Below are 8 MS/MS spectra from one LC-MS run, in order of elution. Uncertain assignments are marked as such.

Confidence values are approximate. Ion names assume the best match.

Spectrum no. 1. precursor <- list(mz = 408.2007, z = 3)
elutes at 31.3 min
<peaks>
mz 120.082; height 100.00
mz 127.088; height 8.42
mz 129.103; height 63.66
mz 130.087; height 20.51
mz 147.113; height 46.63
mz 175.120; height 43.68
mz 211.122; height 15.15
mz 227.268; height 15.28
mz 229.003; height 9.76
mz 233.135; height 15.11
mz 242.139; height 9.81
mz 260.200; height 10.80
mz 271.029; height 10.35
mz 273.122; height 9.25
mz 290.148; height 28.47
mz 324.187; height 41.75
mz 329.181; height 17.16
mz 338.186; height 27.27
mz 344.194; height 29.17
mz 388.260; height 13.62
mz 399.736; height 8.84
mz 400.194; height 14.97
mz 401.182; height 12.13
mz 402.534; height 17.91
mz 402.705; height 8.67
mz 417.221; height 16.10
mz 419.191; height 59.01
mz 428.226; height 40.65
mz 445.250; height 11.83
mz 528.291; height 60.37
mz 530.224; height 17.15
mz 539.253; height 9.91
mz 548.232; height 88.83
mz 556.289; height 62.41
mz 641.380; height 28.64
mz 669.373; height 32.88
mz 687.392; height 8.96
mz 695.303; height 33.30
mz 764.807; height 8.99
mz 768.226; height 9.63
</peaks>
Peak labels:
- 120.082: immonium F
- 175.120: y1
- 211.122: b2-NH3
- 273.122: y2-NH3
- 290.148: y2
- 329.181: b5-H2O^2
- 338.186: b5^2
- 400.194: b3
- 401.182: y3-H2O
- 402.705: b6^2
- 419.191: y3
- 528.291: b4
- 530.224: y4-H2O
- 548.232: y4
- 695.303: y5
Peptide matches:
1. ARD[Carbamidomethyl]KFEEDR (0.50)
2. [Carbamidomethyl]-ARDKFEEDR (0.15)
3. ARDK[Carbamidomethyl]FEEDR (0.05)
4. something else (0.30)
The fragments leave the site open.
Measured neutral mass: 1221.580 Da

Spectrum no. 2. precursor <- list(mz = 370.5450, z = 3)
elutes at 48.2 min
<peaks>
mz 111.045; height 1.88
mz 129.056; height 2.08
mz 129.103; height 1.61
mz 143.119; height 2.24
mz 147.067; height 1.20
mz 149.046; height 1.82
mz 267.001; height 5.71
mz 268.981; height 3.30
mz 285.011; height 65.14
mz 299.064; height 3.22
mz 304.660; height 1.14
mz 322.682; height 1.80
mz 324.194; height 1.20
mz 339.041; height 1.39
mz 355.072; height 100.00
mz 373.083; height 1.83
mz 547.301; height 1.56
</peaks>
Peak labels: none
Peptide matches: none found
Measured neutral mass: 1108.613 Da

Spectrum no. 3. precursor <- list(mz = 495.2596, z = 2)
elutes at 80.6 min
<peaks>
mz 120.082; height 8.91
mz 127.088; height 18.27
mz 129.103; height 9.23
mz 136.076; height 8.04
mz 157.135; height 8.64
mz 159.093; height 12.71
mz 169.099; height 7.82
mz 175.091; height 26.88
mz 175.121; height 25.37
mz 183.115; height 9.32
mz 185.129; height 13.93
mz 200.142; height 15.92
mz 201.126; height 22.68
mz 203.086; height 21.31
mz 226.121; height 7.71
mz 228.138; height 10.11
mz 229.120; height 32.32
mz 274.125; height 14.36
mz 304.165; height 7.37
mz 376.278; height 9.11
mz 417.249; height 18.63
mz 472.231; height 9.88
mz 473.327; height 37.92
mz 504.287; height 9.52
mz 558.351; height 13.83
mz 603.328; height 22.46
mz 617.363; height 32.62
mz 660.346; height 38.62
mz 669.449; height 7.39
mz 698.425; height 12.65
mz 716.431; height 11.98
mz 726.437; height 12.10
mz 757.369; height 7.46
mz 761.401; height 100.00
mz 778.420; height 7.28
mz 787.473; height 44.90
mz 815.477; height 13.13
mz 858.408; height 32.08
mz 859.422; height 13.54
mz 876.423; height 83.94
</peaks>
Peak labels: none
Peptide matches: unassigned
Measured neutral mass: 988.505 Da

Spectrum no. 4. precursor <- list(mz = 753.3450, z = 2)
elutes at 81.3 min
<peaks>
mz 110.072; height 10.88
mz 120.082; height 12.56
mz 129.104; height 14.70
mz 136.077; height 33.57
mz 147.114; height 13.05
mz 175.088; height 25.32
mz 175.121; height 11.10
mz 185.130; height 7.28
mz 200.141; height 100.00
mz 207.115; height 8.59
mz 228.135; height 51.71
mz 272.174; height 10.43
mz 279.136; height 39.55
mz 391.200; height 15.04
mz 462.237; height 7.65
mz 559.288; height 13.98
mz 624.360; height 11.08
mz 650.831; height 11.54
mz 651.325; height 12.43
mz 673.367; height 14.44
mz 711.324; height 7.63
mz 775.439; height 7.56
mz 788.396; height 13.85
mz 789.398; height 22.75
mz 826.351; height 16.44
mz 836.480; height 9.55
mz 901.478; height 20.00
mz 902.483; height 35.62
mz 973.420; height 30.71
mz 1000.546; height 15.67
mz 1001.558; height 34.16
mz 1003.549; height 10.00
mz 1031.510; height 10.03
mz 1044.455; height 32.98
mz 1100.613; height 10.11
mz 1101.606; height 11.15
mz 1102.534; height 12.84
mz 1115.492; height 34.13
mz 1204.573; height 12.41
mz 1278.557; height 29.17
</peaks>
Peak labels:
- 120.082: immonium F
- 129.104: y1-H2O
- 136.077: immonium Y
- 147.114: y1
- 200.141: a2
- 228.135: b2
- 391.200: b3
- 462.237: b4
- 711.324: y6
- 826.351: y7
- 973.420: y8
- 1044.455: y9
- 1115.492: y10
- 1278.557: y11
Peptide matches:
1. [Carbamidomethyl]-GLYAAFDC[Carbamidomethyl]TATMK (0.65)
2. something else (0.35)
Measured neutral mass: 1504.675 Da

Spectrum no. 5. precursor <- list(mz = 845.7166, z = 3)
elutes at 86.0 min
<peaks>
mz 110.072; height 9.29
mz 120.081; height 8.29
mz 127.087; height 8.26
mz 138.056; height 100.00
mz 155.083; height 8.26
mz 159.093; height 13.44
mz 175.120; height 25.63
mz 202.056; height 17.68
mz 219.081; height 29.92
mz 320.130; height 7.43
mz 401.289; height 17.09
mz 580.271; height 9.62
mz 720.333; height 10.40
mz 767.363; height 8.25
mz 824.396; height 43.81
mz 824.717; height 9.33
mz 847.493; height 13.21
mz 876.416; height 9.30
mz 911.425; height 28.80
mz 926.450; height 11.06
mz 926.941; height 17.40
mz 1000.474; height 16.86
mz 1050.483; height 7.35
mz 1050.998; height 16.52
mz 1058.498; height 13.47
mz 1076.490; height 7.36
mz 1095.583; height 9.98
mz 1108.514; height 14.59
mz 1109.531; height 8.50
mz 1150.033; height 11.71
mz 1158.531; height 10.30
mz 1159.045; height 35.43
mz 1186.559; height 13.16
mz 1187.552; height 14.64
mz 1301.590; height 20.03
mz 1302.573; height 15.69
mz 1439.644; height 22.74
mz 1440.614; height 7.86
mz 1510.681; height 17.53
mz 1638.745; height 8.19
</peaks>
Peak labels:
- 110.072: immonium H
- 120.081: immonium F
- 155.083: b2-CH4SO
- 175.120: y1
- 219.081: b2
- 320.130: b3
- 580.271: y6
- 720.333: y13^2
- 824.396: y8
- 876.416: y16^2
- 911.425: y9
- 926.941: y17^2
- 1000.474: y18^2
- 1050.998: y19^2
- 1058.498: y10
- 1108.514: y20^2
- 1150.033: y21-H2O^2
- 1159.045: y21^2
- 1187.552: y11
- 1302.573: y12
- 1439.644: y13
- 1510.681: y14
- 1638.745: y15
Peptide matches:
1. AM[Oxidation]TDTFTLQAHDQ[Deamidated]FSPFSSSSGR (0.95)
Precursor mass error: +10.2 ppm; Matched intensity: 58%; From protein: Methylcrotonoyl-CoA carboxylase subunit alpha, mitochondrial (MCCC1, Q96RQ3); Measured neutral mass: 2534.128 Da

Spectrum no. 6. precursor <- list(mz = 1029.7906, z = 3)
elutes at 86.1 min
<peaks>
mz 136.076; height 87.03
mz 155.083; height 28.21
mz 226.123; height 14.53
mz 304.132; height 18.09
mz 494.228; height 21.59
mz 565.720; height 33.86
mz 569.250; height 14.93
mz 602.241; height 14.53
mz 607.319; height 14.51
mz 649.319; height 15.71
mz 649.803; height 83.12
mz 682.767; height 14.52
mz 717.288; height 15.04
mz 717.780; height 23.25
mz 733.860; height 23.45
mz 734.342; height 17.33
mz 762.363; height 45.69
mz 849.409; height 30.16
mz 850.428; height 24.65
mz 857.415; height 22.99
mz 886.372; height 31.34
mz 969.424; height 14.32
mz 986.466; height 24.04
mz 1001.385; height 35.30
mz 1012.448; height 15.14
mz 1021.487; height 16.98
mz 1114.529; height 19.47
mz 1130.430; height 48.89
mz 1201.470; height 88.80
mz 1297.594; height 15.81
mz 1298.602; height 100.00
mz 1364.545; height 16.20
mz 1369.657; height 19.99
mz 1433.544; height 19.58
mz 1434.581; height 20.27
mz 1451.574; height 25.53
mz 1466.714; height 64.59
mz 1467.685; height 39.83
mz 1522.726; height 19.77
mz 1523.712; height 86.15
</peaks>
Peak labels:
- 136.076: immonium Y
- 155.083: int. GP
- 226.123: int. GPA
- 494.228: y4
- 565.720: b10^2
- 569.250: b5
- 607.319: y5
- 649.803: y11^2
- 682.767: b12^2
- 717.288: b13-H2O^2
- 717.780: b13-NH3^2
- 733.860: y13^2
- 762.363: y14^2
- 857.415: y7
- 886.372: b17-H2O^2
- 969.424: y8-NH3
- 986.466: y8
- 1001.385: b9
- 1114.529: y9
- 1130.430: b10
- 1201.470: b11
- 1297.594: b24^2
- 1298.602: y11
- 1364.545: b12
- 1369.657: y12
- 1433.544: b13-H2O
- 1451.574: b13
- 1466.714: y13
- 1523.712: y14
Peptide matches:
1. NSMHVDMADEAYSIGPAPSQQ[Deamidated]SYLSMEK (0.90)
2. NSMHVDMADEAYSIGPAPSQ[Deamidated]QSYLSMEK (0.10)
The fragments leave the site open.
Precursor mass error: +6.2 ppm; Matched intensity: 82%; From protein: Methylcrotonoyl-CoA carboxylase subunit alpha, mitochondrial (MCCC1, Q96RQ3); Measured neutral mass: 3086.350 Da

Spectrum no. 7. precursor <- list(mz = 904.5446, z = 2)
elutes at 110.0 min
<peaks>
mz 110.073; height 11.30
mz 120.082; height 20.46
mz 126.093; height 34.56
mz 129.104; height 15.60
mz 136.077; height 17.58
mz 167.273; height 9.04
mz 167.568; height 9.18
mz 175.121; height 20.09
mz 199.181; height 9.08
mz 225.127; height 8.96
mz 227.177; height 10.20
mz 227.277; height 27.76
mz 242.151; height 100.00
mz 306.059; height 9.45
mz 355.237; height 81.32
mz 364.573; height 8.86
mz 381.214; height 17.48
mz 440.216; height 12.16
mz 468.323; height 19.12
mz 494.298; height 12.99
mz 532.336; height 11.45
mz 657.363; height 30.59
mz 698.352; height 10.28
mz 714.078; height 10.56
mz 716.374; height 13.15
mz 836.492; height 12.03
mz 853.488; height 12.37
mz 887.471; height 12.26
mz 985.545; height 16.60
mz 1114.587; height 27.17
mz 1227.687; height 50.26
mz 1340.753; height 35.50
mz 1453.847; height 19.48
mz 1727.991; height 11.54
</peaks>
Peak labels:
- 120.082: immonium F
- 126.093: immonium K(ac)-NH3
- 129.104: y1-H2O
- 136.077: immonium Y
- 199.181: int. LI-CO
- 225.127: b2-NH3
- 227.177: int. LI
- 242.151: b2
- 355.237: b3
- 381.214: y3
- 468.323: b4
- 494.298: y4
- 657.363: y5
- 853.488: y7-H2O
- 985.545: y8
- 1114.587: y9
- 1227.687: y10
- 1340.753: y11
- 1453.847: y12
Peptide matches:
1. AK[Acetyl]LIILENTIYLFSK (0.65)
2. [Acetyl]-AKLIILENTIYLFSK (0.20)
The fragments leave the site open.
From protein: Methylcrotonoyl-CoA carboxylase subunit alpha, mitochondrial (MCCC1, Q96RQ3); Measured neutral mass: 1807.075 Da

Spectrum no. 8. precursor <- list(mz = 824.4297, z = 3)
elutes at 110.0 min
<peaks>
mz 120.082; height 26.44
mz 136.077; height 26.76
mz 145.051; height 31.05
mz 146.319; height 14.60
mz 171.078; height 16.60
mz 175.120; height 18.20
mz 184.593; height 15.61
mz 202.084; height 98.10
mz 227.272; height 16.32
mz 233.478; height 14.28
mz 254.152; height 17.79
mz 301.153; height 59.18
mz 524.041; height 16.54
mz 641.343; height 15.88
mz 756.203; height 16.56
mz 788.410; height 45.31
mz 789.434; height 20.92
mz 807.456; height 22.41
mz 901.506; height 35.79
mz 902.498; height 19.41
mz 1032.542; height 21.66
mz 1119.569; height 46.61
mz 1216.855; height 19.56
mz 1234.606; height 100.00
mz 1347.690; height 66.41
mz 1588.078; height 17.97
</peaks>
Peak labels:
- 120.082: immonium F
- 136.077: immonium Y
- 175.120: y1
- 202.084: int. SN
- 301.153: int. SNV
- 641.343: y5
- 788.410: y6
- 807.456: b9-NH3
- 901.506: y7
- 1032.542: y8
- 1119.569: y9
- 1234.606: y10
- 1347.690: y11
Peptide matches:
1. IIGPNGSGKSNVIDSMLFVFGYR (0.90)
Precursor mass error: -0.2 ppm; Matched intensity: 71%; From protein: Structural maintenance of chromosomes protein 4 (SMC4, Q9NTJ3); Measured neutral mass: 2470.267 Da

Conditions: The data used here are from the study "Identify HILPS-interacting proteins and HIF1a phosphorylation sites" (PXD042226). The sample originates from Homo sapiens. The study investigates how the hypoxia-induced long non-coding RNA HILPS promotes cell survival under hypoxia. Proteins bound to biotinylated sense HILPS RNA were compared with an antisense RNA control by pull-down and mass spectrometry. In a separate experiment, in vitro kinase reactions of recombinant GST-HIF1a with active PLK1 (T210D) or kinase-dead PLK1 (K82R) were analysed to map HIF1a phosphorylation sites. Conditions of this sample: material: RNA pull-down eluate; treatment: bait: biotinylated antisense HILPS RNA (control). Proteins were proteolysed with trypsin. These are HCD spectra acquired on Q Exactive.